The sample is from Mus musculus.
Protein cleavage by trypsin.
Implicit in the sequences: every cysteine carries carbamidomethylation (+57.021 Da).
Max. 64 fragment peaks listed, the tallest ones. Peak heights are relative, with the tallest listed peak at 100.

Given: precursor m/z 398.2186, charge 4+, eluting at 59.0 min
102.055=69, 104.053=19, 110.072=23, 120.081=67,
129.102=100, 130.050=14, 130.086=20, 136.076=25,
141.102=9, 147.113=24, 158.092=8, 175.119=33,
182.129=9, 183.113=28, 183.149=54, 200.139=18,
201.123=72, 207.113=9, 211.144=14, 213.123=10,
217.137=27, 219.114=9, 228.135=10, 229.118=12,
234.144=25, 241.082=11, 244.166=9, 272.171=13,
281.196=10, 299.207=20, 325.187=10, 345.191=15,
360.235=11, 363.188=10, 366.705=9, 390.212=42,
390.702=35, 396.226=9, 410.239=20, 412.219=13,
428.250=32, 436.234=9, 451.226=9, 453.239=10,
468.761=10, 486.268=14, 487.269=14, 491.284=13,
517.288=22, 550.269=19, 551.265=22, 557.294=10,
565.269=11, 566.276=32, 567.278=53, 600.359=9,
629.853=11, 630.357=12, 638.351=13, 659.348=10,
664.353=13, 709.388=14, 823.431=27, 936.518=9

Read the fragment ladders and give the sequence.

The precursor is at m/z 398.2186, its charge is 4+, and its neutral mass is 1588.845 Da.

y series, C-terminal residue first, counted from water plus a proton (19.018):
y1 147.113: +128.095 = K
y2 234.144: +87.031 = S
y3 363.188: +129.044 = E
y4 491.284: +128.096 = K
y5 638.351: +147.067 = F
y6 709.388: +71.037 = A
y7 823.431: +114.043 = N
y8 936.518: +113.087 = L/I
From the end of the y ladder to the whole peptide (MH+): 653.33 = a gap, not read here

b series, N-terminal end first, starting from the mass of a proton (1.007):
b2 200.139: +199.132 = a mass that would fit A + K
b3 299.207: +99.068 = V
b4 428.250: +129.043 = E
b5 557.294: +129.044 = E

Across the two ladders, b 557.294 to the complement of y 936.518: 97.05 = P

Combined: {199.132}VEEPLNAFKESK. These steps give only the mass of each gap. L = Leu or Ile.

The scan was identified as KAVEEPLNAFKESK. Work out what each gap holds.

The gap of 199.132 is KA, calculated 199.132.
Its calculated mass is 1588.846 Da, and the precursor gives 1588.845.

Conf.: almost certain
Peak assignments: 102.055 immonium E | 120.081 immonium F | 129.102 y1-H2O | 130.086 y1-NH3 | 141.102 b3-H2O^2 | 147.113 y1 | 182.129 b2-H2O | 183.113 b2-NH3 | 200.139 b2 | 234.144 y2 | 281.196 b3-H2O | 299.207 b3 | 325.187 int(PLN) | 345.191 y9^3 | 363.188 y3 | 396.226 int(PLNA) | 410.239 b4-H2O | 412.219 y7^2 | 428.250 b4 | 468.761 y8^2 | 491.284 y4 | 517.288 y9^2 | 557.294 b5 | 638.351 y5 | 709.388 y6 | 823.431 y7 | 936.518 y8